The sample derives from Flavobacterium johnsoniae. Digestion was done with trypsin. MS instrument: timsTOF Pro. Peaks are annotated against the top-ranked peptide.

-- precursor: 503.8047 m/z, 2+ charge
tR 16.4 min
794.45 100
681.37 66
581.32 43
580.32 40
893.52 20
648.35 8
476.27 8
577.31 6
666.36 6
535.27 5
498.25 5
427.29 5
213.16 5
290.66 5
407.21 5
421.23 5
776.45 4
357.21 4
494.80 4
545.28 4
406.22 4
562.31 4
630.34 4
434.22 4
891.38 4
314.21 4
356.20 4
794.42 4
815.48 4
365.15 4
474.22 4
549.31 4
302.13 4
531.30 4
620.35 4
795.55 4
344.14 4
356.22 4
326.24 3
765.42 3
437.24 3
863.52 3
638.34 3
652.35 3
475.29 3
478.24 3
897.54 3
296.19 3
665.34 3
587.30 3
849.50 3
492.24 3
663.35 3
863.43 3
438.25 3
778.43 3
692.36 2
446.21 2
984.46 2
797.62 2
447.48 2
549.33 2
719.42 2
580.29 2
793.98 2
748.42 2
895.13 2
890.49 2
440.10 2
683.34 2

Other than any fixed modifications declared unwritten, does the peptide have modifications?
None.

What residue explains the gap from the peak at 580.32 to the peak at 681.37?
The gap equals 101.05 and corresponds to threonine (T), which has a residue mass of 101.05.

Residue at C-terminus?
The residue is lysine (K).

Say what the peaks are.
794.45 (y(7)+), 681.37 (y(6)+), 580.32 (y(5)+), 893.52 (y(8)+), 427.29 (b(4)+), 213.16 (b(2)+), 290.66 (y(5)++), 776.45 (y(7)-H2O+), 494.80 (prec-H2O++), 314.21 (internal-VLT), 326.24 (b(3)+), 296.19 (internal-VLT-H2O), 663.35 (y(6)-H2O+), 438.25 (y(8)-H2O++)

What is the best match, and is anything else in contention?
  IVLTPQHAK (secure)

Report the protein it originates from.
DUF3467 domain-containing protein (BKM63_10870, A0A1J7BTU2), residues 57 to 65; it is shared, with other genes numbering 1.

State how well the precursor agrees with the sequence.
The calculated m/z is 503.8058, so the error is -2.3 ppm.